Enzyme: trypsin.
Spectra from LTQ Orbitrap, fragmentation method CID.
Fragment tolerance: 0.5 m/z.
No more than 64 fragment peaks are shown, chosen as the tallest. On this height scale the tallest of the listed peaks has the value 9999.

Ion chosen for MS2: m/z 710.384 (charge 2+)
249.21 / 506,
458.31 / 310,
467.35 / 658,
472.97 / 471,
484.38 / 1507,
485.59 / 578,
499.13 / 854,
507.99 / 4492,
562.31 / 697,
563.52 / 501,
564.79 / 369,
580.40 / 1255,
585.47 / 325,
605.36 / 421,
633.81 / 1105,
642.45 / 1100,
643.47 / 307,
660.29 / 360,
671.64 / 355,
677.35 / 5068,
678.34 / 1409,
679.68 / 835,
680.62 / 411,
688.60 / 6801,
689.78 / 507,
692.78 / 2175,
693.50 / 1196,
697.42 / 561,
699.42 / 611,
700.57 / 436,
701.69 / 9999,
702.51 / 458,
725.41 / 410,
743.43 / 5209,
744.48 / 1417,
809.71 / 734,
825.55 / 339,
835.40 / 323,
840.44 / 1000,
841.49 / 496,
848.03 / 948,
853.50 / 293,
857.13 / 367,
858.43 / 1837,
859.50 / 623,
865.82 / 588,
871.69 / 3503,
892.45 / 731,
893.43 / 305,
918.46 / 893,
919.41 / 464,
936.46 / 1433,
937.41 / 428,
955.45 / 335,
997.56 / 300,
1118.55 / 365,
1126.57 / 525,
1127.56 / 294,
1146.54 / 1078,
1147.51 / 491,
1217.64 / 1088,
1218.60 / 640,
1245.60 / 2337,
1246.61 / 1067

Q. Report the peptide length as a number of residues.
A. Residues: 12.

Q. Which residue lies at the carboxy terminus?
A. Arginine [R].

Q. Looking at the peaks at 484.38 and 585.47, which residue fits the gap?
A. Gap 101.09: threonine (T), residue mass 101.05.

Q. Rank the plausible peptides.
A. YLERDTGTPLVR
Assignment confidence: near certain, 99%

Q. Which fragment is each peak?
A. a2 249.21, y4-NH3 467.35, y4 484.38, y9^2+ 507.99, b4 562.31, y5 585.47, y6 642.45, y6 isotope 643.47, b5-NH3 660.29, b5 677.35, b5 isotope 678.34, precursor-H2O^2+ 701.69, y7-H2O 725.41, y7 743.43, y7 isotope 744.48, b7 835.40, y8-H2O 840.44, y8 858.43, y8 isotope 859.50, b8-H2O 918.46, b8 936.46, b8 isotope 937.41, y9-NH3 997.56, a10 1118.55, y10-NH3 1126.57, y10-NH3 isotope 1127.56, b10 1146.54, b10 isotope 1147.51, a11 1217.64, b11 1245.60, b11 isotope 1246.61

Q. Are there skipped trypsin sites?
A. 1 missed, following R4.

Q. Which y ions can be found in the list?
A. y4, y5, y6, y7, y8 and y9.

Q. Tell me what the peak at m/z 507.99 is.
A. The m/z 507.99 peak is y9^2+, meaning the last 9 residues (RDTGTPLVR), charge 2+.

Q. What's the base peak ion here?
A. That peak, m/z 701.69, is precursor-H2O^2+: the whole peptide after loss of water.